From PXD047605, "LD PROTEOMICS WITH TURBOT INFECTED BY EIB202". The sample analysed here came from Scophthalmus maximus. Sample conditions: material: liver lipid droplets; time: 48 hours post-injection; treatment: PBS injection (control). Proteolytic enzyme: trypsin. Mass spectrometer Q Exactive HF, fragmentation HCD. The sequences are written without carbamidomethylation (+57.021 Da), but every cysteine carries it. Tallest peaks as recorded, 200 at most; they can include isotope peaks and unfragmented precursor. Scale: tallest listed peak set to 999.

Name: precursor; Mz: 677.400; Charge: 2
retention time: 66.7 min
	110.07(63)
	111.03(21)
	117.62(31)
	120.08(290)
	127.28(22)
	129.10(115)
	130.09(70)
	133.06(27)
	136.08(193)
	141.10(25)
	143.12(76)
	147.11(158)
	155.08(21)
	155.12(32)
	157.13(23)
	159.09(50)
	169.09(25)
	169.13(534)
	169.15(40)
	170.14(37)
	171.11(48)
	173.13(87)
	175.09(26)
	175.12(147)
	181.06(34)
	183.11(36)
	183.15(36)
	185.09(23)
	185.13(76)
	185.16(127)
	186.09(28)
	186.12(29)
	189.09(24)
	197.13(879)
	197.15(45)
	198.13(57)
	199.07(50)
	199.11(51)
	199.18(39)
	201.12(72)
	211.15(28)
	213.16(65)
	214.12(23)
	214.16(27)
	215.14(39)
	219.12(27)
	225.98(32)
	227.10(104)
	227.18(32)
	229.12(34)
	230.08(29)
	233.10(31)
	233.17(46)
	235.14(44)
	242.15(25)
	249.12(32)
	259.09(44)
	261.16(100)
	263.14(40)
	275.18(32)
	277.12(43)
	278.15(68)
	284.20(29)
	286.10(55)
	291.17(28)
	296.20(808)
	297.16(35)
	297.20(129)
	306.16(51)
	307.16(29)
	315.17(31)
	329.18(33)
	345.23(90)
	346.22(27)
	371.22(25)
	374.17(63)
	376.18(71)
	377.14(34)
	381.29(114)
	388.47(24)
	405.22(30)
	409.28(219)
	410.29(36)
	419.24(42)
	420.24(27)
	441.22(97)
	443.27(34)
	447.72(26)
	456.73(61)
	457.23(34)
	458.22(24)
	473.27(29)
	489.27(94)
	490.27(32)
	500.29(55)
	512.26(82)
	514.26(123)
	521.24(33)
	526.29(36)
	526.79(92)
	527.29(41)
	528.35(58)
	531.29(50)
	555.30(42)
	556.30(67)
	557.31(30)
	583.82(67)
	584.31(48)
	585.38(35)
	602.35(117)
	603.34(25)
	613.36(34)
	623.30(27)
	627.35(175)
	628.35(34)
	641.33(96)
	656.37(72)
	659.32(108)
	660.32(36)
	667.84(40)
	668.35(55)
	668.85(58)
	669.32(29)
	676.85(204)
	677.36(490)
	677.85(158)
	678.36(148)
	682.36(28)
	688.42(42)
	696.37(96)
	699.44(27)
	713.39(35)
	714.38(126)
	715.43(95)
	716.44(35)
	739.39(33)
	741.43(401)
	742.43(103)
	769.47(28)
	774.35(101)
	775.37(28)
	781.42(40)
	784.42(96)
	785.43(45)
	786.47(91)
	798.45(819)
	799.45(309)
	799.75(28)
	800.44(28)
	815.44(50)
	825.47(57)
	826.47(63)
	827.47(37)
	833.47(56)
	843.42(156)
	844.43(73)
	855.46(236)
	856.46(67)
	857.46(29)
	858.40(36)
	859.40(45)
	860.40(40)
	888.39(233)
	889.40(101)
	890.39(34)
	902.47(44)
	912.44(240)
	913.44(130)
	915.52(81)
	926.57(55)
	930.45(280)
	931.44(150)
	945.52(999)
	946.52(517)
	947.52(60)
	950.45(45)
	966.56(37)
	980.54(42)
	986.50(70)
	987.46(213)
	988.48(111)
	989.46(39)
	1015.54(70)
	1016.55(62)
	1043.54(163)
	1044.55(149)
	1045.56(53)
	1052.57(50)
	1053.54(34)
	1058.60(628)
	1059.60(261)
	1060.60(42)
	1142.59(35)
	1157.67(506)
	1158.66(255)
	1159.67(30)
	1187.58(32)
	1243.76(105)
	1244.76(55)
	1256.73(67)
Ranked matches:
1. PVVIFGPIADVAR 99%
Calculated monoisotopic mass: 1352.7816 Da
Matched intensity: 47%
Cleavages seen: 9 of 12
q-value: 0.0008
Residues whose order the peaks leave open: P7-I8, A9-D10, V11-A12
Explained peaks: 120.08 (F immonium), 143.12 (int. VA-CO), 155.08 (int. GP), 157.13 (int. IA-CO), 169.13 (a2), 170.14 (a2 iso1), 171.11 (int. VA), 175.12 (y1), 183.15 (int. PI-CO), 185.13 (int. IA), 185.16 (int. VI-CO), 197.13 (b2), 198.13 (b2 iso1), 211.15 (int. PI), 213.16 (int. VI), 233.17 (int. IF-CO), 261.16 (int. IF), 296.20 (b3), 297.20 (b3 iso1), 345.23 (y3), 371.22 (y7²⁺), 409.28 (b4), 410.29 (b4 iso1), 514.26 (y5-NH3), 531.29 (y5), 627.35 (y6-NH3), 628.35 (y6-NH3 iso1), 741.43 (y7), 742.43 (y7 iso1), 781.42 (y8-NH3), 798.45 (y8), 799.45 (y8 iso1), 945.52 (y9), 946.52 (y9 iso1), 947.52 (y9 iso2), 1058.60 (y10), 1059.60 (y10 iso1), 1157.67 (y11), 1158.66 (y11 iso1), 1159.67 (y11 iso2), 1256.73 (y12)